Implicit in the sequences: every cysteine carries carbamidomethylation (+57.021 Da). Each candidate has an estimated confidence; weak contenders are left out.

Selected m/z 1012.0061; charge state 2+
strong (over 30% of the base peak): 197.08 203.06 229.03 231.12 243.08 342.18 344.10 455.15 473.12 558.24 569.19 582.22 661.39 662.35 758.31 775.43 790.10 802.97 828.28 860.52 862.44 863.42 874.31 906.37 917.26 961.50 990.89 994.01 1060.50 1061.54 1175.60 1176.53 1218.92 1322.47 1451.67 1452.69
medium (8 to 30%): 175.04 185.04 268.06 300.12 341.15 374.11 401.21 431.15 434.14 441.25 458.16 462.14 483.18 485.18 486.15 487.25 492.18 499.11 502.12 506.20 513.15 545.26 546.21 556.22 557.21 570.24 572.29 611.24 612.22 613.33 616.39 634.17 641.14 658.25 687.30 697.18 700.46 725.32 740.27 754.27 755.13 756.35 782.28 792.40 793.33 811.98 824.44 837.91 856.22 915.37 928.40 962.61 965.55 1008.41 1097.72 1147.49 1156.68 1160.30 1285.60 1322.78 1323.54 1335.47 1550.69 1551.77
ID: TEIEVEFDVVSNPEFLR (confident, 99%)
Modified residues: none
Calculated mass: 2021.9946 Da
Precursor mass error: +1.5 ppm
Share of listed intensity explained: 36%
Cleavages seen: 12 of 16
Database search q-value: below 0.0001
Source protein: UDP-glucose 6-dehydrogenase (Tery_2477, Q111Y8)
Protein's organism: Trichodesmium erythraeum
Measured neutral mass: 2021.998 Da
Interpreted peaks:
175.04  y1
661.39  y5
775.43  y6
862.44  y7
961.50  y8
1060.50  y9
1175.60  y10
1322.47  y11
1451.67  y12
1550.69  y13
231.12  b2
344.10  b3
473.12  b4
572.29  b5
455.15  b4-H2O
203.06  a2
662.35  y5 13C
863.42  y7 13C
962.61  y8 13C
1061.54  y9 13C
1176.53  y10 13C
1452.69  y12 13C
1551.77  y13 13C

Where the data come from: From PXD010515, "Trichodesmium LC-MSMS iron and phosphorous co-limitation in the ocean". The sample material stems from Trichodesmium erythraeum IMS101. Conditions of this sample: strain: IMS101. Protease used: trypsin. Measurements were performed with Orbitrap Fusion as the instrument. The fragment scans are low resolution (about ±0.5 m/z).